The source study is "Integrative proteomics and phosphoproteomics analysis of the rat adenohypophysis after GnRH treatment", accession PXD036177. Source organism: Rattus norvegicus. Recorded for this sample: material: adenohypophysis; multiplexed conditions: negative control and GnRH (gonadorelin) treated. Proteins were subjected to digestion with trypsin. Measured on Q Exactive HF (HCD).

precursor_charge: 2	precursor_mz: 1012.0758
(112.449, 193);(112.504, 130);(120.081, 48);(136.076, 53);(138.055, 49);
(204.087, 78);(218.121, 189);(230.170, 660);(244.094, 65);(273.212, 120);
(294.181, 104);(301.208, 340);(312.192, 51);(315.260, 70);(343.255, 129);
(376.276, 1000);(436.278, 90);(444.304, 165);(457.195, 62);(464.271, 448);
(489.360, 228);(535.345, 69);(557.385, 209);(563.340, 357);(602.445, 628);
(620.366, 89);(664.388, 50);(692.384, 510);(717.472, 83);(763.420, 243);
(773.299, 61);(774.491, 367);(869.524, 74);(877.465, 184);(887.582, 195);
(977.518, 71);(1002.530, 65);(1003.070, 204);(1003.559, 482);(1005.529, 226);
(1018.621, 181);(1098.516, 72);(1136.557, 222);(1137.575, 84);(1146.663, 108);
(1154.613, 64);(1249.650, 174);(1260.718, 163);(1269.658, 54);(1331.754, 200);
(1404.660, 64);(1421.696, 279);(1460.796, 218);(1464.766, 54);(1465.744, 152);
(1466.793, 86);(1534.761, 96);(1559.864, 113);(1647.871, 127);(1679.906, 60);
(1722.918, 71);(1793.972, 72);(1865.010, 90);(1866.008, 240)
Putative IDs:
  (tmt)-AYVEANQMLGDLIK(tmt) (99%)
Theoretical neutral mass: 2022.1225 Da
Intensity explained: 74%
Cleavages seen: 13 of 13
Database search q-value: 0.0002
Protein match: Pyruvate carboxylase, mitochondrial (Pc, P52873)
Position in protein: 893-906
Precursor neutral mass: 2022.137 Da
Residues whose order the peaks leave open: none
Annotation: 376.28 -> y1, 230.17 -> intact tag, 602.45 -> y3, 692.38 -> b4, 1003.56 -> prec-NH3²⁺, 464.27 -> b2, 774.49 -> y5, 563.34 -> b3, 301.21 -> b1, 1421.70 -> b11, 763.42 -> b5, 489.36 -> y2, 1005.53 -> b7, 1136.56 -> b8, 1460.80 -> y11, 1003.07 -> prec-H2O²⁺, 1331.75 -> y10, 887.58 -> y6, 877.47 -> b6, 1018.62 -> y7, 1249.65 -> b9, 1260.72 -> y9, 1647.87 -> b13, 273.21 -> a1, 1559.86 -> y12, 1146.66 -> y8, 1534.76 -> b12, 436.28 -> a2, 717.47 -> y4, 1722.92 -> y13, 535.35 -> a3, 1404.66 -> b11-NH3, 136.08 -> imm Y, 664.39 -> a4